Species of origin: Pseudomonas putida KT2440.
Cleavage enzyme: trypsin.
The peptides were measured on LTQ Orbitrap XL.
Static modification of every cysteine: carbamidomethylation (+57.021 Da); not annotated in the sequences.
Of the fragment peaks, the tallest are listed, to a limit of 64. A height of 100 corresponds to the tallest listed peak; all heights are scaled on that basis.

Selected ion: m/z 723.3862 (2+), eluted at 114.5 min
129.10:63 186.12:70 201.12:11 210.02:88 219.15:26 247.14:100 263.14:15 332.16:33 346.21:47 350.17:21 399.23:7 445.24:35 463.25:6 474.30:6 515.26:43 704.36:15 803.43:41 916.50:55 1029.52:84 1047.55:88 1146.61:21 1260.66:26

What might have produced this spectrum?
{"GKNVMLVDDSIVR": "90%"}

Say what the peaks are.
  186.12 b2
  201.12 internal SI
  399.23 b4
  474.30 y4
  515.26 y9-H2O++
  704.36 y6
  803.43 y7
  916.50 y8
  1047.55 y9
  1146.61 y10
  1260.66 y11

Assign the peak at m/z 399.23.
m/z 399.23 = b4; the first 4 residues (GKNV), charge 1+.

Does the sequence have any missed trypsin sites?
Count: 1. Location: after K2.

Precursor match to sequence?
-9.0 ppm, based on a calculated m/z of 723.3927.

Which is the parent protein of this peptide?
Amidophosphoribosyltransferase (purF, Q88LD5), residues 358 to 370.